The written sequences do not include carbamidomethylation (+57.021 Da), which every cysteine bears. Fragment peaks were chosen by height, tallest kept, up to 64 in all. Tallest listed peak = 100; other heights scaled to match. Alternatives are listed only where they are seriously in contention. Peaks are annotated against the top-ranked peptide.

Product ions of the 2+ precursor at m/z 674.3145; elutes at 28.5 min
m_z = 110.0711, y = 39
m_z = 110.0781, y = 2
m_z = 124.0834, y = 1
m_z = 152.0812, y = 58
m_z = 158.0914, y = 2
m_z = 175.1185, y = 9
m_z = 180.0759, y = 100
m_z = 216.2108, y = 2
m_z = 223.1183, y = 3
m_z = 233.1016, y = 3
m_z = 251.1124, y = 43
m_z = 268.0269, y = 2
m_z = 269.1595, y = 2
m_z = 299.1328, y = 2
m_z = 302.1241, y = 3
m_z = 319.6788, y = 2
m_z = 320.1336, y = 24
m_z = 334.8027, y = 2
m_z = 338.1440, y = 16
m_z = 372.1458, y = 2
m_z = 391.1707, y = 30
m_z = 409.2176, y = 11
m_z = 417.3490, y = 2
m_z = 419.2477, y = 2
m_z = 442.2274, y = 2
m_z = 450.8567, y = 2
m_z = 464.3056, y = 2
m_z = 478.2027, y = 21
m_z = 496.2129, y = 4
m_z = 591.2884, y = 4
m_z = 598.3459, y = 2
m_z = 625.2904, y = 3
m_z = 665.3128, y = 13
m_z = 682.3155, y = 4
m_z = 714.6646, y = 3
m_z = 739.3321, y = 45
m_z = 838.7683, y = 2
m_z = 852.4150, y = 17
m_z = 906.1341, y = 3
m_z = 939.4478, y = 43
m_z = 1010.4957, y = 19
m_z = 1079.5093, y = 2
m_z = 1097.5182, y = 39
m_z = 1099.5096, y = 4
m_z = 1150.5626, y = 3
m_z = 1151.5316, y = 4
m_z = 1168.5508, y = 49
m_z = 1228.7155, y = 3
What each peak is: 175.1185 = y1 +R; 409.2176 = y3 +AY; 625.2904 = y5 +SE; 682.3155 = y6 +G; 739.3321 = y7 +G; 852.4150 = y8 +I; 939.4478 = y9 +S; 1097.5182 = y11 +SA; 1168.5508 = y12 +A; 180.0759 = b1 +[+42.0106]-H; 251.1124 = b2 +A; 338.1440 = b3 +S; 496.2129 = b5 +AS; 158.0914 = y1-NH3; 1079.5093 = y11-H2O; 1151.5316 = y12-NH3; 233.1016 = b2-H2O; 320.1336 = b3-H2O; 391.1707 = b4-H2O; 478.2027 = b5-H2O; 591.2884 = b6-H2O; 152.0812 = a1; 223.1183 = a2; 665.3128 = precursor-H2O++; 110.0711 = imm H
Candidate: [+42.0106]-HASASIGGSEAYR
ID confidence: very high, 99%
Mods: acetylation on the N-terminus
Chemical formula: C56H86N18O21
Calculated monoisotopic mass: 1346.6215 Da
Precursor error: -5.2 ppm
Taxon: Homo sapiens
Neutral mass: 1346.614 Da
Order not shown by the fragments: S9-E10, A11-Y12

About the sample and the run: The sample under study is from Homo sapiens. The protease here was trypsin. The method of fragmentation was HCD.